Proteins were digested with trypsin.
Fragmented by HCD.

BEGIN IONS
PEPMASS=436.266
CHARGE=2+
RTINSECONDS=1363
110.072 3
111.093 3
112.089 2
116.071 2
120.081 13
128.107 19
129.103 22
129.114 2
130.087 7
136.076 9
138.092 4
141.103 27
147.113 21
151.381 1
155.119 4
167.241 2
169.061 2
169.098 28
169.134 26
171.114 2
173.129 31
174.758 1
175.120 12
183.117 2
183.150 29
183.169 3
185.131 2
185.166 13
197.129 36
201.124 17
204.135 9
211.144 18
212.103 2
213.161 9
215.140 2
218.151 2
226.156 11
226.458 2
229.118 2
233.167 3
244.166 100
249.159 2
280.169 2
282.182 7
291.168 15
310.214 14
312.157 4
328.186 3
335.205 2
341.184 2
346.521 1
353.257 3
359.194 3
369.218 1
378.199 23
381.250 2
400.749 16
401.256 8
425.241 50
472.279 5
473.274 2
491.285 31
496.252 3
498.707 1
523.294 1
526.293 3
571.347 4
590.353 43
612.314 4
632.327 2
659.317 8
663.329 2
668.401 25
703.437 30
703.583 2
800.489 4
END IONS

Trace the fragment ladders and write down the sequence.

The precursor at m/z 436.266 with charge 2+ has a neutral mass of 870.517 Da.

y ladder as read from the C-terminus, with water plus a proton (19.018) as the base:
y1 147.113: +128.095 = K
y2 204.135: +57.022 = G
y3 291.168: +87.033 = S
y4 378.199: +87.031 = S
y5 491.285: +113.086 = L/I
y6 590.353: +99.068 = V
y7 703.437: +113.084 = L/I
y8 800.489: +97.052 = P
Gap from the last y ion to MH+: 71.04 = A

The b series is read from the N-terminus and starts from a proton (1.007):
b2 169.098: +168.091 = maybe A + P; order not shown
b3 282.182: +113.084 = L/I
b4 381.250: +99.068 = V
b? 668.401: +287.151 = maybe M + R; order not shown
The last b ion falls 185.11 short of MH+ minus water, which corresponds to maybe G + K; order not shown

APLVLSSGK, calculated mass 870.517 Da, is the peptide that was matched. Caveat: nothing in these steps tells L from I.

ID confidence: 0.99
Labelled peaks:
  147.113 y1 +K
  204.135 y2 +G
  291.168 y3 +S
  378.199 y4 +S
  491.285 y5 +L
  590.353 y6 +V
  703.437 y7 +L
  800.489 y8 +P
  400.749 y8^2
  169.098 b2 +AP
  282.182 b3 +L
  381.250 b4 +V
  668.401 b7 +LSS
  129.103 y1-18
  130.087 y1-17
  473.274 y5-18
  141.103 a2
  353.257 a4
  310.214 int PLV